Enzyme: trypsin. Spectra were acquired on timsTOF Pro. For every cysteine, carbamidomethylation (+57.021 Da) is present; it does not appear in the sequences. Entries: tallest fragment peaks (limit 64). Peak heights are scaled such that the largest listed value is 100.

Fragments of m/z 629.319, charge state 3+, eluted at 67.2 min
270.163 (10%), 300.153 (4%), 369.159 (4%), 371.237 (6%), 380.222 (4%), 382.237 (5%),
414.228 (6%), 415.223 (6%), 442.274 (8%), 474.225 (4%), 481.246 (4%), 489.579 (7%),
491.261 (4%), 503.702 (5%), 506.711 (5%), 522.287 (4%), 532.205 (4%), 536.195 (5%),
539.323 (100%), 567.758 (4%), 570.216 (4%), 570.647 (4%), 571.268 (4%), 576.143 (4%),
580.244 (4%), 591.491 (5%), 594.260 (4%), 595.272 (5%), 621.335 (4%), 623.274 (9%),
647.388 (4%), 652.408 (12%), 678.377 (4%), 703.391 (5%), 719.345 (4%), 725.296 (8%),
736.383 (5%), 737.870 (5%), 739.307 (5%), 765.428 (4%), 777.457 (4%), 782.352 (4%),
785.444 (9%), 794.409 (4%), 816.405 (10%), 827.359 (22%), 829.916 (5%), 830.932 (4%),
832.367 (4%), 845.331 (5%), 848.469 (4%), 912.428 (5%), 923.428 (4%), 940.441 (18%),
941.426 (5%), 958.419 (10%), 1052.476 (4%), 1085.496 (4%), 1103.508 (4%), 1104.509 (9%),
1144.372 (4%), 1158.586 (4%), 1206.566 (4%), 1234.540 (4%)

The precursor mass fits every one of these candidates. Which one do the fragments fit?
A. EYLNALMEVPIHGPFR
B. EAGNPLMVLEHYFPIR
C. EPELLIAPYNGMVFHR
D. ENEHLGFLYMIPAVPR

D

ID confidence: very high
Peak labels:
- y5^2, 270.163
- y3, 371.237
- y4, 442.274
- y5, 539.323
- b5, 623.274
- y6, 652.408
- b7, 827.359
- b8-NH3, 923.428
- b8, 940.441
- b9-H2O, 1085.496
- b9, 1103.508
- b10, 1234.540